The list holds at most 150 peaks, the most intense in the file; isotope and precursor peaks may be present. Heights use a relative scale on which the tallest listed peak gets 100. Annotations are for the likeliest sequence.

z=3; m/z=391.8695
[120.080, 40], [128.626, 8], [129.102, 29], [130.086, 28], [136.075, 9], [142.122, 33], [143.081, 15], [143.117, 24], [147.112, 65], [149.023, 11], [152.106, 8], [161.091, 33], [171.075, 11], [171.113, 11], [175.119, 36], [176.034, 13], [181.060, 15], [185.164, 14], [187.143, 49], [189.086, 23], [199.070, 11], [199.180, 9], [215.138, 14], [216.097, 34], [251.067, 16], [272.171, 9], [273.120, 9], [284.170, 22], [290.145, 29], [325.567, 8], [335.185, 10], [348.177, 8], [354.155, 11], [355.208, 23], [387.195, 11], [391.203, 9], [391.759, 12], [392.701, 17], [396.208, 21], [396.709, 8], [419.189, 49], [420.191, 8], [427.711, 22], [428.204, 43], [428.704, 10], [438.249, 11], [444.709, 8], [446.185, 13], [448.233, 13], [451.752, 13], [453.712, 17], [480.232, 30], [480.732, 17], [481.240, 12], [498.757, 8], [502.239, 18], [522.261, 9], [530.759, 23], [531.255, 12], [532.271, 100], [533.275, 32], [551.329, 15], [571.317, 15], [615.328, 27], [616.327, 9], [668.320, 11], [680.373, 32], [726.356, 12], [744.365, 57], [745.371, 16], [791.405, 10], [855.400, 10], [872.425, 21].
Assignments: y(1) at 147.112, y(2) at 284.170, y(3) at 355.208, y(4) at 502.239, y(5) at 615.328, y(6) at 744.365, y(7) at 872.425, y(8)^2+ at 480.232, y(9)^2+ at 530.759, b(2) at 215.138, y(1)-18 at 129.102, y(1)-17 at 130.086, y(5)-64 at 551.329, y(6)-64 at 680.373, y(6)-18 at 726.356, y(7)-17 at 855.400, y(7)-18^2+ at 427.711, y(7)-17^2+ at 428.204, y(8)-64^2+ at 448.233, y(9)-64^2+ at 498.757, a(2) at 187.143, int. TSQE at 446.185, y(7)-17^2+ M+1 at 428.704, y(8)^2+ M+1 at 480.732, y(5) M+1 at 616.327, y(6) M+1 at 745.371
Best hit: ITSQELM(+15.99)AHK (confidence 99%)
Molecular formula: C49H84N14O17S | Precursor error: +0.6 ppm | Matched intensity: 43% | Bonds covered: 9 of 9 | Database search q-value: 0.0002 | Taxon: Caenorhabditis elegans | Order not fixed by the main ion series: none

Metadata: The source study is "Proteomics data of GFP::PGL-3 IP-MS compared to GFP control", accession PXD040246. The material is from Caenorhabditis elegans. For digestion, trypsin was used. Which instrument and fragmentation? Orbitrap Exploris 480 and HCD.